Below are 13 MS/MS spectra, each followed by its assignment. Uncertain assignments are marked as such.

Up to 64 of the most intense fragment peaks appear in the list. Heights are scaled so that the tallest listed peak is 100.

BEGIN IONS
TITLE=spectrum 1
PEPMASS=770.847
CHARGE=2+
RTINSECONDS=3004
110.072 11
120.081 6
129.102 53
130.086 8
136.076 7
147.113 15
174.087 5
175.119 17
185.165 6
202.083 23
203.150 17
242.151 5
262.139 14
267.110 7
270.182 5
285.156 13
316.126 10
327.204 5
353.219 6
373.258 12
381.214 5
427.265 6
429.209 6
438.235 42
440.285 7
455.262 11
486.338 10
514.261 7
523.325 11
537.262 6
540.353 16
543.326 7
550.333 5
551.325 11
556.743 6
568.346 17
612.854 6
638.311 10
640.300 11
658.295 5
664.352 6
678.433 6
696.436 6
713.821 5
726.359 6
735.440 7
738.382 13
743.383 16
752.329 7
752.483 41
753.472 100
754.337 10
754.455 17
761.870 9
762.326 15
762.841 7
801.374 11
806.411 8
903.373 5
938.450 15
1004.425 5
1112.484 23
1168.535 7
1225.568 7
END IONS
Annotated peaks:
imm H: 110.072
imm F: 120.081
y1-H2O: 129.102
y1-NH3: 130.086
imm Y: 136.076
y1: 147.113
a2: 174.087
b2: 202.083
y2: 262.139
b3: 316.126
b4: 429.209
y4: 537.262
y8 2+: 556.743
y5: 638.311
y11 2+: 713.821
p-NH3 2+: 762.326
y6: 801.374
b7: 903.373
y7: 938.450
b8: 1004.425
y8: 1112.484
y9: 1225.568
Best hit: NSNIC[+71.0371]HYTFQDK [probable, 90%]
Molecular formula: C66H97N19O22S; Matched intensity: 33%; Organism: Homo sapiens; Neutral mass: 1539.679 Da

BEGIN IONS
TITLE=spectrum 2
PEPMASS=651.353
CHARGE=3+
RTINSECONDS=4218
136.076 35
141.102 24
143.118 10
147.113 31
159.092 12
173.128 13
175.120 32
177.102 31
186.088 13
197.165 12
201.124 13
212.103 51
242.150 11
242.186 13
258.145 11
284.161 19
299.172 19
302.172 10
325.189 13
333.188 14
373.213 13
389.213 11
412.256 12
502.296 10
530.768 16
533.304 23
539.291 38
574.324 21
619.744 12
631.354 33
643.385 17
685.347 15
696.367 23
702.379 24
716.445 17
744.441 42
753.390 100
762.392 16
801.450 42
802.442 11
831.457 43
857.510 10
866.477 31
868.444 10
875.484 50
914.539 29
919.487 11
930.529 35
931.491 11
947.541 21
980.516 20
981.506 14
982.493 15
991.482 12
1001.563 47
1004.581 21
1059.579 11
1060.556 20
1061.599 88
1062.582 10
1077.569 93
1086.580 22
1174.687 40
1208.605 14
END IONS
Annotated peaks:
imm Y: 136.076
y1: 147.113
a1: 177.102
int(GQ): 186.088
int(PN): 212.103
int(QI): 242.150
int(GQI): 299.172
int(PNI): 325.189
b2: 333.188
int(GQIL): 412.256
y10-NH3 2+: 530.768
y5: 533.304
y10 2+: 539.291
b5: 631.354
y6: 696.367
a6: 716.445
b6: 744.441
y7: 753.390
y8: 866.477
b7: 875.484
y9: 980.516
y10-NH3: 1060.556
y10: 1077.569
b9: 1086.580
y11: 1208.605
Best hit: [+57.0215]-FKGQILMPNIGYGSNKK [outside chance, 35%]; else FK[+57.0215]GQILMPNIGYGSNKK [outside chance, 30%]
Localization is not certain.
Neutral mass: 1951.037 Da

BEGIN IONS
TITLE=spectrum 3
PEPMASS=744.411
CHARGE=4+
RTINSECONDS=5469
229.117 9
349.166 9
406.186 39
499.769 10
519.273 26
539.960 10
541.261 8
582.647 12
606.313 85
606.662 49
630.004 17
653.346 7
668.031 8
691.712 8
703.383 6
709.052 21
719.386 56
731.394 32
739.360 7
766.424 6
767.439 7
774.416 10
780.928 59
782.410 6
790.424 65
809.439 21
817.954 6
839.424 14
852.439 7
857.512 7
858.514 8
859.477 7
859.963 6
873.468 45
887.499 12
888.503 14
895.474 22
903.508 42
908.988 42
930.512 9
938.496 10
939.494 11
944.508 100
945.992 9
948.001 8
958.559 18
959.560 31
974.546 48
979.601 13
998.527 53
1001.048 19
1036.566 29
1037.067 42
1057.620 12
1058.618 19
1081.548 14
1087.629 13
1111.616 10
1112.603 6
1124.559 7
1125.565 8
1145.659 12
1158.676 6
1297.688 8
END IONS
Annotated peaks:
y2: 349.166
y3: 406.186
y4: 519.273
b17 3+: 539.960
b18 3+: 582.647
b20 3+: 630.004
y6: 719.386
b15 2+: 731.394
b16 2+: 780.928
y7: 790.424
b17 2+: 809.439
b18 2+: 873.468
y8: 903.508
b19 2+: 908.988
b20 2+: 944.508
y9: 974.546
b9: 979.601
y21 2+: 998.527
b21 2+: 1001.048
b22 2+: 1036.566
b22 2+ 13C: 1037.067
y10: 1087.629
y23 2+: 1111.616
y11: 1158.676
Best hit: VRPGETLLIHSGSGGVGQAAIAIALSLGC[+57.0215]R[+14.0157] [probable, 90%]
Molecular formula: C128H220N40O39S; Matched intensity: 60%; Organism: Homo sapiens; Neutral mass: 2973.615 Da

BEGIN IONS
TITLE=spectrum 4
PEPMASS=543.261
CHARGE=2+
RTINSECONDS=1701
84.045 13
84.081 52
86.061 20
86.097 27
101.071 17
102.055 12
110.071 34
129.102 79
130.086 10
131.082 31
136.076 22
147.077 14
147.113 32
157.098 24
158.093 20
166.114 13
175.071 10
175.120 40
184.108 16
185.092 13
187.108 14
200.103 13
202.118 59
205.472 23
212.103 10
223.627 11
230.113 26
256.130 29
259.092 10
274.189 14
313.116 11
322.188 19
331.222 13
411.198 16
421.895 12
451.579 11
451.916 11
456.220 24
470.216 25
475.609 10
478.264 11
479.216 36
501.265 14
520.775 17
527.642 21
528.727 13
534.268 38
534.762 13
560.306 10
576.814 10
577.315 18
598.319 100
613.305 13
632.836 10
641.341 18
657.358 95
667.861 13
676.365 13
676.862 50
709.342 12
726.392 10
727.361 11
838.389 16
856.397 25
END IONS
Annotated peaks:
imm E-H2O: 84.045
imm K-NH3: 84.081
imm Q: 101.071
imm E: 102.055
y1-H2O: 129.102
y1-NH3: 130.086
a1: 131.082
y1: 147.113
a2: 202.118
b2-H2O: 212.103
b2: 230.113
y4: 501.265
y5: 598.319
y6-H2O: 709.342
y6: 727.361
y7-H2O: 838.389
y7: 856.397
Best hit: [+57.0215]-TAEEPPQEK [uncertain, 45%]
Neutral mass: 1084.507 Da

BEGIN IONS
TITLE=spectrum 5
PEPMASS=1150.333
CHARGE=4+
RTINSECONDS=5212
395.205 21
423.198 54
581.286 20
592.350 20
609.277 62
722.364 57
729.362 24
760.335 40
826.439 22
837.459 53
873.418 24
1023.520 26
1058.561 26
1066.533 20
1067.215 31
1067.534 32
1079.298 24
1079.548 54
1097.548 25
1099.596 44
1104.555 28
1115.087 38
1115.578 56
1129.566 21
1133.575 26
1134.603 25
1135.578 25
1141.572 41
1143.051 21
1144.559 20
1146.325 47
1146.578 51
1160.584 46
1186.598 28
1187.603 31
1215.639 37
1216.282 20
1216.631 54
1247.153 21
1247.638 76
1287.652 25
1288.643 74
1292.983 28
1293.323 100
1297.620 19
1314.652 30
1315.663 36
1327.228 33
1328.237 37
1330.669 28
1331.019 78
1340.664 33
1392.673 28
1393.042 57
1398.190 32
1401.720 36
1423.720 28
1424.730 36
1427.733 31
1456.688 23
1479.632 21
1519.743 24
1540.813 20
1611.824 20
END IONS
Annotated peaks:
a4: 395.205
b4: 423.198
a5: 581.286
b5: 609.277
b6: 722.364
y6: 729.362
y14 2+: 826.439
b28 3+: 1066.533
y10: 1160.584
y11: 1288.643
y34 3+: 1292.983
y34 3+ 13C: 1293.323
y23 2+: 1327.228
y35 3+: 1330.669
y12: 1401.720
Best hit: DVAHWLGC[+71.0371]SATSTFNFHPNVRPVPLELHIQGFNISHTQTR [outside chance, 30%]
Neutral mass: 4597.303 Da

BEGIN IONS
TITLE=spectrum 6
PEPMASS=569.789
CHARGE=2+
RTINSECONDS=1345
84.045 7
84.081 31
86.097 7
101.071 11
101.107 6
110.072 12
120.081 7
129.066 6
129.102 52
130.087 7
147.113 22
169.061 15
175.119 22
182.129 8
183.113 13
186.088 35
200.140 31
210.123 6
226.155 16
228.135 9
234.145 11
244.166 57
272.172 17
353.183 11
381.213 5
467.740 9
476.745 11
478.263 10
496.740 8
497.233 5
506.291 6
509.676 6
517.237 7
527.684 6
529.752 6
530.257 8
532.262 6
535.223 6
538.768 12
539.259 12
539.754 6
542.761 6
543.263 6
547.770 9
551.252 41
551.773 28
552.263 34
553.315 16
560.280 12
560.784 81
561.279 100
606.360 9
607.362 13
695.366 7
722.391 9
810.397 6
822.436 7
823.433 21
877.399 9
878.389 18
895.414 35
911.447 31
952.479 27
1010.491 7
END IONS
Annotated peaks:
imm E-H2O: 84.045
imm K-NH3: 84.081
a1: 101.071
imm K: 101.107
y1-H2O: 129.102
y1-NH3: 130.087
y1: 147.113
a2: 200.140
b2-H2O: 210.123
y2-H2O: 226.155
b2: 228.135
y2: 244.166
b9 2+: 496.740
p-H2O 2+: 560.784
p-NH3 2+: 561.279
y7: 810.397
b8-H2O: 877.399
b8-NH3: 878.389
b8: 895.414
y8: 911.447
Best hit: QVTDAETKPK and a sodium ion in place of a proton (+21.982 Da), position not fixed by the fragments [uncertain, 40%]
Neutral mass: 1137.563 Da

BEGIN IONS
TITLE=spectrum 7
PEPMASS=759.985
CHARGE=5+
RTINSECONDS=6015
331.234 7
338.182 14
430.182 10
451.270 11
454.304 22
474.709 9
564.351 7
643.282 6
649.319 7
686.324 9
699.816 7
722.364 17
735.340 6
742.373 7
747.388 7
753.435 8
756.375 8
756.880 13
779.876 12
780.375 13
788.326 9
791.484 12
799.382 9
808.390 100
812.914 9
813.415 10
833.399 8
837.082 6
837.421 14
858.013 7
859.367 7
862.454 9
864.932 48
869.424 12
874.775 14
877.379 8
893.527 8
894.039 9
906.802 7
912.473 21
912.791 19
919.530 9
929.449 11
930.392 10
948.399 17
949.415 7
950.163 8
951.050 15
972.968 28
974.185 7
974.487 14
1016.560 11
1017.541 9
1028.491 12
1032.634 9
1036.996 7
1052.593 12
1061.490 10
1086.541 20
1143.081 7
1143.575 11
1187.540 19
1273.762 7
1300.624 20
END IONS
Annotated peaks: -
Best hit: no peptide assigned
Neutral mass: 3794.889 Da

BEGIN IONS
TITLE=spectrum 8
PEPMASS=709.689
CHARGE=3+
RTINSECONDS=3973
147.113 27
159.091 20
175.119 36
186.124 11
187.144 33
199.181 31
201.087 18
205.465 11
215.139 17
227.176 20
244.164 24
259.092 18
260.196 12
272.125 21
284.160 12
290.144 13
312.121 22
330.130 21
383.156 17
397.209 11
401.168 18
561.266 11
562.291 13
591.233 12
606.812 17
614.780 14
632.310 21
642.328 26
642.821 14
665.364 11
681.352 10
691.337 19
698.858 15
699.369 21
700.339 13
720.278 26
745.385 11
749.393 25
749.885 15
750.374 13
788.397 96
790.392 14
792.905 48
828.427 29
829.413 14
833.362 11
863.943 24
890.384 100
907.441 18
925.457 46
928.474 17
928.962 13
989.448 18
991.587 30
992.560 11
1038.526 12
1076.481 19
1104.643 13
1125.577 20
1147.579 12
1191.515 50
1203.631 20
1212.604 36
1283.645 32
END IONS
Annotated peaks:
y1: 147.113
int(TL-CO): 187.144
int(AE): 201.087
int(TL): 215.139
int(EE): 259.092
y2: 260.196
b3: 272.125
int(AEE-H2O): 312.121
int(AEE): 330.130
b4-H2O: 383.156
b4: 401.168
y10 2+: 606.812
y11 2+: 642.328
y5: 691.337
y12 2+: 698.858
y13 2+: 749.393
y6: 788.397
y14 2+: 792.905
y15 2+: 828.427
y16 2+: 863.943
y7-H2O: 907.441
y7: 925.457
y17 2+: 928.474
y8: 1038.526
y9: 1125.577
y10: 1212.604
y11: 1283.645
Best hit: AAEEAASTLASSIHPEQC[+71.0371]IK [favoured, 70%]
Neutral mass: 2126.045 Da

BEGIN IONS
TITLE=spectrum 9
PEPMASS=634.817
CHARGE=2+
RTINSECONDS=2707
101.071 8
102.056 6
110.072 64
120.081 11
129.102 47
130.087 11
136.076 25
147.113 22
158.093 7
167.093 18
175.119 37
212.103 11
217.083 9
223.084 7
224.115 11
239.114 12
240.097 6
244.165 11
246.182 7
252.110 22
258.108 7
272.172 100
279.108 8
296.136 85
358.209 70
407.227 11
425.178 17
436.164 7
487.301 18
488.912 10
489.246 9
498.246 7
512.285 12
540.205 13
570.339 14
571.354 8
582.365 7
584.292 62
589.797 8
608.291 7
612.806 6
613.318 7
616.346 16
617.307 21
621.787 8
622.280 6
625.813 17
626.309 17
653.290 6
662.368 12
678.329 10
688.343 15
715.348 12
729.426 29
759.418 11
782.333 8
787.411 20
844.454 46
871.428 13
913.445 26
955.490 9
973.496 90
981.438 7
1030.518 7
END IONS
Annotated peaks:
imm Q: 101.071
imm E: 102.056
imm H: 110.072
y1-NH3: 158.093
y1: 175.119
b2: 296.136
b3: 425.178
y4: 487.301
b4: 540.205
y9 2+: 584.292
y5: 616.346
p-H2O 2+: 625.813
p-NH3 2+: 626.309
b5: 653.290
y6: 729.426
b6: 782.333
y7: 844.454
y8-H2O: 955.490
y8: 973.496
Best hit: TH[+57.0215]EDIEAQIR [favoured, 75%]
Neutral mass: 1267.619 Da

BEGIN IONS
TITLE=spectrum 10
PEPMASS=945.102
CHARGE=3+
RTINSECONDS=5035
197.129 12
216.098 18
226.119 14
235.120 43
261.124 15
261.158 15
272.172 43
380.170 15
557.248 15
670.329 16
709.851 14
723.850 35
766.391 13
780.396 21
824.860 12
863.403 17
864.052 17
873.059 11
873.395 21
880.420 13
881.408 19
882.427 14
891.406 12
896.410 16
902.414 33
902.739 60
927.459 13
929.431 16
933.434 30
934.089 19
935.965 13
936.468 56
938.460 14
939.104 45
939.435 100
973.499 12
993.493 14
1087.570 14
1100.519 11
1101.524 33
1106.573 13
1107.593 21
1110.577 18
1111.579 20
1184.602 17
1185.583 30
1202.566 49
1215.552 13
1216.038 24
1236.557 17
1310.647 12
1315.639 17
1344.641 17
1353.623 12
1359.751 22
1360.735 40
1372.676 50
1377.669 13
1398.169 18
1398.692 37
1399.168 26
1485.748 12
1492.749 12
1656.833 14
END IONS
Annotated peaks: -
Best hit: unassigned
Neutral mass: 2832.284 Da

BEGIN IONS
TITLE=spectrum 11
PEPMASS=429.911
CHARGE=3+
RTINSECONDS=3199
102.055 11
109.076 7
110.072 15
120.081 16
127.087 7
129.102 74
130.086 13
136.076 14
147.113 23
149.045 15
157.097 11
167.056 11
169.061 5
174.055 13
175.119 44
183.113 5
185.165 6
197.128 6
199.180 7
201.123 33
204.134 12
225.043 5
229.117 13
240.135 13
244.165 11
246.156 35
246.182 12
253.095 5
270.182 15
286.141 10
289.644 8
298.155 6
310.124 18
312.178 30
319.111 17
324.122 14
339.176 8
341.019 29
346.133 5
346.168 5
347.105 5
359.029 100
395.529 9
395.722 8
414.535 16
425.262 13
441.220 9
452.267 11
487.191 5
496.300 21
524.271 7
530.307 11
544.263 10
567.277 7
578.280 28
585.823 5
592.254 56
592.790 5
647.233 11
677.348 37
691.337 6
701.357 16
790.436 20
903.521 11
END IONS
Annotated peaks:
imm E: 102.055
imm H: 110.072
y1: 175.119
a2: 201.123
b2: 229.117
int(GVL): 270.182
b3: 286.141
y4 2+: 289.644
y2: 312.178
y5 2+: 339.176
y6 2+: 395.722
y3: 441.220
y7 2+: 452.267
y9 2+: 530.307
y4: 578.280
y10-H2O 2+: 585.823
y5: 677.348
y6: 790.436
y7: 903.521
Best hit: VEGVLIVHEHR [secure, 99%]
Molecular formula: C57H94N18O16; Matched intensity: 31%; Organism: Homo sapiens; Neutral mass: 1286.711 Da

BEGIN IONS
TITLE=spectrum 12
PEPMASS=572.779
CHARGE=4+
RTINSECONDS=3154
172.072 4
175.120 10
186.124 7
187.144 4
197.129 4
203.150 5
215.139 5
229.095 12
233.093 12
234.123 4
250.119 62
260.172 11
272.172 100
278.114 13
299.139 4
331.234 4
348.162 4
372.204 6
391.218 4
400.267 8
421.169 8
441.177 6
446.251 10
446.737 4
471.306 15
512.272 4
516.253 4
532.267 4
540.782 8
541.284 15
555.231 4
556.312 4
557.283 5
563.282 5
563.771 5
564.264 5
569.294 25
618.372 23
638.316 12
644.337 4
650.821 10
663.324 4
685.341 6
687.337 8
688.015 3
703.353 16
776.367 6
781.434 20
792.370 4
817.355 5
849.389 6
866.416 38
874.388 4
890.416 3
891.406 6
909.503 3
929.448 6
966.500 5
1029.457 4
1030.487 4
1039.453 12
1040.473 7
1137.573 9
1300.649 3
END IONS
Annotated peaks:
int(GN): 172.072
y1: 175.120
b3: 229.095
y2: 272.172
int(YGG): 278.114
y6 2+: 391.218
y3: 400.267
y7-NH3 2+: 446.737
y4: 471.306
y9 2+: 512.272
y10-NH3 2+: 532.267
y10 2+: 540.782
y11 2+: 569.294
y5: 618.372
y19 3+: 638.316
y12 2+: 650.821
y20 3+: 687.337
y6: 781.434
b9-NH3: 817.355
b10-NH3: 874.388
b10: 891.406
y7: 909.503
y8: 966.500
y11: 1137.573
y12: 1300.649
Best hit: GGNFGGR[+14.0157]SSGPYGGGGQYFAKPR [favoured, 80%]
Neutral mass: 2287.087 Da

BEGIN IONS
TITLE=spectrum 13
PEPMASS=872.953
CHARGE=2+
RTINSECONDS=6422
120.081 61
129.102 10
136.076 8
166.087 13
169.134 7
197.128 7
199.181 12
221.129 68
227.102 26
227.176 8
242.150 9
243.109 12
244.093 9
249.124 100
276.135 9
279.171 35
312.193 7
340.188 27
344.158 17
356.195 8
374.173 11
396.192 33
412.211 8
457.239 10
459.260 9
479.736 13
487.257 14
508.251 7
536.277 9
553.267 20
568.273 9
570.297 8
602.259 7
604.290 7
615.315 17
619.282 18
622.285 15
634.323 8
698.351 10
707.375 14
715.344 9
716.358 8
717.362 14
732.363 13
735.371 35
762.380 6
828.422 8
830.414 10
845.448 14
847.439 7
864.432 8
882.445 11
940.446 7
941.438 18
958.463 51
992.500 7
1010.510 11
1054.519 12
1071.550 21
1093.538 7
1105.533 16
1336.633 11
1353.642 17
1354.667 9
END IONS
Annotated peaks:
imm F: 120.081
y1: 166.087
int(LL-CO): 199.181
a2: 221.129
int(PE): 227.102
int(LL): 227.176
int(QL): 242.150
int(NQ): 243.109
b2: 249.124
int(FQ): 276.135
y2: 279.171
int(PEI): 340.188
int(QTN): 344.158
int(NQL): 356.195
int(FPE): 374.173
b3: 396.192
int(TNQL): 457.239
int(FPEI): 487.257
int(PEIFQ): 615.315
b5: 622.285
a6: 707.375
int(PEIFQT): 716.358
b6-H2O: 717.362
b6: 735.371
y7-H2O: 845.448
p-NH3 2+: 864.432
b7: 882.445
b8-H2O: 992.500
b8: 1010.510
b9-H2O: 1093.538
b11-NH3: 1336.633
b11: 1353.642
Best hit: TFFPEIFQTNQLLF [secure, 99%]
Molecular formula: C86H121N17O22; Matched intensity: 64%; Organism: Homo sapiens; Neutral mass: 1743.891 Da

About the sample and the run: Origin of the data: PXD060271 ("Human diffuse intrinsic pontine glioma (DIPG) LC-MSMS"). Sample: Homo sapiens. Whole cell lysates pulled down with anti-Flag affinity gel; eluates run on SDS-PAGE, Coomassie-stained, all bands excised and in-gel digested; LC-MS/MS on Q Exactive HF; proteins searched against human UniProt at 1% FDR. Proteolysis was carried out with trypsin. Instrument: Q Exactive HF, HCD.